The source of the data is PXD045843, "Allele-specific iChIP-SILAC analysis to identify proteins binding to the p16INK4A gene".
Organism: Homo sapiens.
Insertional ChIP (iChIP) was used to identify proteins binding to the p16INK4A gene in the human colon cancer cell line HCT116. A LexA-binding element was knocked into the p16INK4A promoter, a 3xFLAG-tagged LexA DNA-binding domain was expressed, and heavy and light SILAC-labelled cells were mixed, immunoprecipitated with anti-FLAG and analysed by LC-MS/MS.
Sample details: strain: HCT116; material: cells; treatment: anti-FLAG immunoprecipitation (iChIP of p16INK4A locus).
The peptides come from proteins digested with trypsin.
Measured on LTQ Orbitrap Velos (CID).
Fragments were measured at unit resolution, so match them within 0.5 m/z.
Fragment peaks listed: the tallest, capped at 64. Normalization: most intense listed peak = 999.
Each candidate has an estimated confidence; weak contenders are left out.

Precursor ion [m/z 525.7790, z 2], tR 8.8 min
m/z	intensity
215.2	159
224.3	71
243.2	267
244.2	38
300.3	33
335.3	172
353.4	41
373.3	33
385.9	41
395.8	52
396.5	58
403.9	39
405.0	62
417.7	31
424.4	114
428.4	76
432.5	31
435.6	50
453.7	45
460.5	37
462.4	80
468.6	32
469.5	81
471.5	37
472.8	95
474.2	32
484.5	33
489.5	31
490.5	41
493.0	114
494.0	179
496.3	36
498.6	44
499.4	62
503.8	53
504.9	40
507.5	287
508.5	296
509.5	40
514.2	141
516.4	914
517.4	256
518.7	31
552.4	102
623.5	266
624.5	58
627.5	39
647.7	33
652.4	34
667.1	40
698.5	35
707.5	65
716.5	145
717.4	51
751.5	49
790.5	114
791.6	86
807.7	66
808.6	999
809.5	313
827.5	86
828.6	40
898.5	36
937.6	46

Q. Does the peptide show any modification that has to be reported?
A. Yes, list a heavy SILAC label on K10.

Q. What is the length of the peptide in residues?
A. Number of residues: 10.

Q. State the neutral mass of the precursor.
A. By the relation M = (m/z − 1.00728) × 2, M is 1049.543 Da.

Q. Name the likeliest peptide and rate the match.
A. LEGQAQAEAK[Label:13C(6)], high

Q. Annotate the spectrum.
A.
808.6,y8
516.4,precursor-H2O 2+
809.5,y8 M+1
243.2,b2
623.5,y6
335.3,y3-H2O
215.2,a2
790.5,y8-H2O
424.4,y4
552.4,y5
827.5,b8
469.5,y9 2+
428.4,b4
224.3,y2
499.4,b5
624.5,y6 M+1
751.5,y7
937.6,y9
353.4,y3
828.6,b8 M+1
627.5,b6
898.5,b9
698.5,b7
300.3,b3

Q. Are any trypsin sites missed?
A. Zero.